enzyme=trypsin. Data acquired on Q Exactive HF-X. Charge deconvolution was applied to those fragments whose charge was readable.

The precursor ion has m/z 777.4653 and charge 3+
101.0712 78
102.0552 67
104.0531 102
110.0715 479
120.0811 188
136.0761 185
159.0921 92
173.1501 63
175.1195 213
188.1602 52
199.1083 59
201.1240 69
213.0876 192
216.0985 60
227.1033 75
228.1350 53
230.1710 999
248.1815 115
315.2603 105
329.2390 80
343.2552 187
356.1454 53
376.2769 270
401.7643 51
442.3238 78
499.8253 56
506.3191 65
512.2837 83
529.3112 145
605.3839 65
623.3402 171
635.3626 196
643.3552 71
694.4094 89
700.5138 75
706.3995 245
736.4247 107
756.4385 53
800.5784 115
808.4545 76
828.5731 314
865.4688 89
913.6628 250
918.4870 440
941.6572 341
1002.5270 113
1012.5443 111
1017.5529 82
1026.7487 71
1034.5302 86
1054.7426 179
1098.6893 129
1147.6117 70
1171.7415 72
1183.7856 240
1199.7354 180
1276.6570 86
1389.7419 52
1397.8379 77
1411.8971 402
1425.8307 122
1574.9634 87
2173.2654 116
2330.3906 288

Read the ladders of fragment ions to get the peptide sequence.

The uncharged mass of the precursor at m/z 777.4653 (3+) is 2329.374 Da.

Stepping through the y ions from the C-terminus, beginning from water plus a proton (19.018):
y1 175.1195: +156.1017 = R
y(n) 529.3112: +354.1917 = residues left unassigned
y(n) 643.3552: +114.0440 = N
y(n) 756.4385: +113.0833 = L/I
y(n) 1034.5302: +278.0917 = a gap, perhaps D + Y, or F + M, or M + M(+15.99)
y(n) 1147.6117: +113.0815 = L/I
y(n) 1276.6570: +129.0453 = E
y(n) 1389.7419: +113.0849 = L/I
Remainder from the last y ion to MH+: 940.64 = residues left unassigned

Reading from the N-terminal end, the b series starts at a proton (1.007):
b1 343.2552: +342.2479 = L/I with the terminal +229.16
b2 700.5138: +357.2586 = K(+229.16)
b3 828.5731: +128.0593 = Q
b4 941.6572: +113.0841 = L/I
b5 1054.7426: +113.0854 = L/I
b6 1183.7856: +129.0430 = E
b8 1411.8971: +228.1115 = a gap, perhaps D + L/I, or E + V, or M + P
b9 1574.9634: +163.0663 = Y

Joining the ladders at b 1411.8971 and y 1034.5302: 115.04 = D

Result: [+229.1629]-LK[+229.1629]QLLELDYLN[gap 354.1917]R, incomplete where a mass is shown. L stands for leucine or isoleucine, which have the same mass.

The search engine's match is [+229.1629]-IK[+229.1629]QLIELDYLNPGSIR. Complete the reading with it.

PGSI accounts for the 354.1917 gap (calc. 354.190).
Peptide mass: 2329.378 Da (calculated).

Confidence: 99%
Explained peaks: 230.1710 -> cleaved tag | 1411.8971 -> b8 | 941.6572 -> b4 | 828.5731 -> b3 | 2330.3906 -> parent | 913.6628 -> a4 | 1183.7856 -> b6 | 175.1195 -> y1 | 343.2552 -> b1 | 136.0761 -> imm Y | 1054.7426 -> b5 | 529.3112 -> y5 | 800.5784 -> a3 | 315.2603 -> a1 | 1574.9634 -> b9 | 1276.6570 -> y11 | 1034.5302 -> y9 | 512.2837 -> y5-17 | 101.0712 -> imm Q | 700.5138 -> b2 | 643.3552 -> y6 | 1026.7487 -> a5 | 1147.6117 -> y10 | 102.0552 -> imm E | 756.4385 -> y7 | 1389.7419 -> y12